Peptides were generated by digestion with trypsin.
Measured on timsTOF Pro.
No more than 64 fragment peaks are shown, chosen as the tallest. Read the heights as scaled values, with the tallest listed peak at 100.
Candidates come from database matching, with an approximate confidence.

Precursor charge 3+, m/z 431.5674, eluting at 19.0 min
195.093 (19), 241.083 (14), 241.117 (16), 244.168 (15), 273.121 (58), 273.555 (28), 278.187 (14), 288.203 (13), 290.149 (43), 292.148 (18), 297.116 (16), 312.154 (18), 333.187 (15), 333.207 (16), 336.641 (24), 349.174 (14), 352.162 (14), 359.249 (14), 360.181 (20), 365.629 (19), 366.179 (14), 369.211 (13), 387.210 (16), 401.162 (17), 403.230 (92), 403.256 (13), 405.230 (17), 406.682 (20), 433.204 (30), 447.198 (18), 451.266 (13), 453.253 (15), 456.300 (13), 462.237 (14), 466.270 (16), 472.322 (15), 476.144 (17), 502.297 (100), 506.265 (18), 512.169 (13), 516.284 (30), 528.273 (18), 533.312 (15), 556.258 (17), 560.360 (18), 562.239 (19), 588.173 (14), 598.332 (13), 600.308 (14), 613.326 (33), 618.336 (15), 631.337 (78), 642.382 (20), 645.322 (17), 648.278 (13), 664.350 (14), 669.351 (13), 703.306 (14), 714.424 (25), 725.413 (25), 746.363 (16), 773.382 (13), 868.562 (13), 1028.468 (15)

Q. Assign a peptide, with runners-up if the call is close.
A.
#1 KKEFEEVIDR | 99%

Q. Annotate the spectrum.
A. [(273.121, "y2-NH3"), (290.149, "y2"), (369.211, "b3-NH3"), (403.230, "y3"), (502.297, "y4"), (516.284, "b4-NH3"), (533.312, "b4"), (613.326, "y5-H2O"), (631.337, "y5"), (645.322, "b5-NH3"), (773.382, "b6-H2O")]

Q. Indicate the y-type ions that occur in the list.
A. y2, y3, y4 and y5.

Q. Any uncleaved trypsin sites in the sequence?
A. Missed sites: 2, after K1 and K2.

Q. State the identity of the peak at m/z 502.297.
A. Identity of m/z 502.297: y4 - the last 4 residues (VIDR), charge 1+.